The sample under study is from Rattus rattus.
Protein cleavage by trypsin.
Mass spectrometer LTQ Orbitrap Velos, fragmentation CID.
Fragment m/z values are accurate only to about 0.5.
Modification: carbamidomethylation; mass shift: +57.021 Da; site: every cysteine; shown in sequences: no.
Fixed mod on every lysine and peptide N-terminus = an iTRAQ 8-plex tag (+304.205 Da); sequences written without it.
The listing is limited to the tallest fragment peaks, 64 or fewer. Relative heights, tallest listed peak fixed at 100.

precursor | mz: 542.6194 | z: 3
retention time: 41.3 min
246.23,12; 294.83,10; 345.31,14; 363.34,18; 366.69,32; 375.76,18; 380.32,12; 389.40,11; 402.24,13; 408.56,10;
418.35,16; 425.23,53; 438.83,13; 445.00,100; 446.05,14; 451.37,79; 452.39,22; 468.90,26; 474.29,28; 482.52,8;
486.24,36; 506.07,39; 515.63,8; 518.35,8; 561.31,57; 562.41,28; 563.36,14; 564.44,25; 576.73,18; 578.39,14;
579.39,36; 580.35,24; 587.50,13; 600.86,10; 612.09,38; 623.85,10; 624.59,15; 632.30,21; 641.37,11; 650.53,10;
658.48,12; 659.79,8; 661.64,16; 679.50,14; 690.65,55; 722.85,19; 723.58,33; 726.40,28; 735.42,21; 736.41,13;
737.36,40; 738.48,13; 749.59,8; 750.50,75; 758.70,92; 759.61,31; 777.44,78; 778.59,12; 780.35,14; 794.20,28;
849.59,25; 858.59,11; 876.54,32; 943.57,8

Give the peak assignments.
246.23 = y2; 345.31 = y3; 389.40 = y7 2+; 418.35 = b1; 438.83 = y8 2+; 468.90 = b6 2+; 474.29 = y4 or y9 2+; 515.63 = y10-H2O 2+; 561.31 = y5; 562.41 = y5 isotope; 578.39 = b2; 641.37 = b9 2+; 679.50 = b3; 726.40 = b11 2+; 750.50 = b4; 777.44 = y7; 778.59 = y7 isotope; 849.59 = b5; 876.54 = y8

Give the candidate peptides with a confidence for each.
LCTAVSESEVAR
Confidence: 99%
Not ruled out: none close

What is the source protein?
Mitochondrial-processing peptidase subunit beta (Pmpcb, Q03346, Rattus norvegicus), residues 388 to 399.